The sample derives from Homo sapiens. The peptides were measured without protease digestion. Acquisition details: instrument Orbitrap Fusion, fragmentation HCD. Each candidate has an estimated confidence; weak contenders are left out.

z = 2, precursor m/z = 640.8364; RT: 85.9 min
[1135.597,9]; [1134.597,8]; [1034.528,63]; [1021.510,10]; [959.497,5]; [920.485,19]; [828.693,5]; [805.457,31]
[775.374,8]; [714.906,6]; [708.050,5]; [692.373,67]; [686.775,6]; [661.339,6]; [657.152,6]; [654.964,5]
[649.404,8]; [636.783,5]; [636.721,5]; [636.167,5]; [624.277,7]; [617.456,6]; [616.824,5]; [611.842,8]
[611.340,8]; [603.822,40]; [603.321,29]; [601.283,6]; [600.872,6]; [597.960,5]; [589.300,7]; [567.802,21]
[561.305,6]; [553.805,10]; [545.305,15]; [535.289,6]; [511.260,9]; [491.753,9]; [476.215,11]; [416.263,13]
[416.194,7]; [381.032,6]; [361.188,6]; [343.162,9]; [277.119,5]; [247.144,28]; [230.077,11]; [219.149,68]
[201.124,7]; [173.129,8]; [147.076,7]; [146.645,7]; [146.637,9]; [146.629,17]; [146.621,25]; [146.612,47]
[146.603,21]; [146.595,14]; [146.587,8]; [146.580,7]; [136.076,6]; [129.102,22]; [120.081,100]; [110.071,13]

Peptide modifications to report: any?
Negative.

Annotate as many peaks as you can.
147.076 = y2 | 416.263 = y4 | 545.305 = y5 | 692.373 = y6 | 805.457 = y7 | 920.485 = y8 | 1034.528 = y9 | 247.144 = b2 | 361.188 = b3 | 476.215 = b4 | 589.300 = b5 | 1021.510 = b8 | 511.260 = b8 2+ | 1134.597 = b9 | 567.802 = b9 2+ | 603.321 = b10 2+ | 219.149 = a2 | 561.305 = a5 | 230.077 = internal-ND | 277.119 = internal-FE | 343.162 = internal-NDI | 120.081 = F immonium | 603.822 = b10 2+ isotope | 1135.597 = b9 isotope

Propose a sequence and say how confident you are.
FVNDIFERIAG, 99%

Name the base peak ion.
Peak m/z 120.081 -> F immonium: the immonium ion of phenylalanine.

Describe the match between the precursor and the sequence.
theoretical_mz=640.8353; error=+1.7 ppm.

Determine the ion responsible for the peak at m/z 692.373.
Peak at m/z 692.373, assigned y6: the last 6 residues (FERIAG), charge 1+.